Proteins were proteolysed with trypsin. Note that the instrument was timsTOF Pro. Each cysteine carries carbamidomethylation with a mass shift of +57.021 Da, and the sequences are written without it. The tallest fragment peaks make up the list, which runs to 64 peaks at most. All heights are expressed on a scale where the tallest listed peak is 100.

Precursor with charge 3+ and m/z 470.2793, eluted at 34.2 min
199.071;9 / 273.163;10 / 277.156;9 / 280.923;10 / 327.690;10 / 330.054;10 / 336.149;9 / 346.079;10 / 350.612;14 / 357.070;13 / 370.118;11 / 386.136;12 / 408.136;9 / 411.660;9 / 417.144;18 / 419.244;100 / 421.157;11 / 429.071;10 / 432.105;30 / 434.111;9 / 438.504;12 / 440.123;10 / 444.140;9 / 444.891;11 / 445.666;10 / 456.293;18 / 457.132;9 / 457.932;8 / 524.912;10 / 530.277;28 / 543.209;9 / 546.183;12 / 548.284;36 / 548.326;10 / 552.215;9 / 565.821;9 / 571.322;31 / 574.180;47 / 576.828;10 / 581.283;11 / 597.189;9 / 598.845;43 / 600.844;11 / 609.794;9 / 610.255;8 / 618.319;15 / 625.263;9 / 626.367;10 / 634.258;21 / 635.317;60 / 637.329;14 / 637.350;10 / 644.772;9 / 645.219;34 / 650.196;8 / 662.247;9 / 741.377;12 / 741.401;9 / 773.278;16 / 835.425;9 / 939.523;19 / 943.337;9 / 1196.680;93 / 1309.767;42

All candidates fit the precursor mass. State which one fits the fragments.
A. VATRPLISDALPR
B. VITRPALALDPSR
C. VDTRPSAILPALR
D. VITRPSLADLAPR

Answer: D
b and y ions matched to peaks: 3 for A, 5 for B, 2 for C and 7 for D.

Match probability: 99%
Matched peaks: 277.156 (y5-18^2), 456.293 (y4), 548.326 (y10^2), 571.322 (y5), 598.845 (y11^2), 939.523 (y9), 1196.680 (y11), 1309.767 (y12)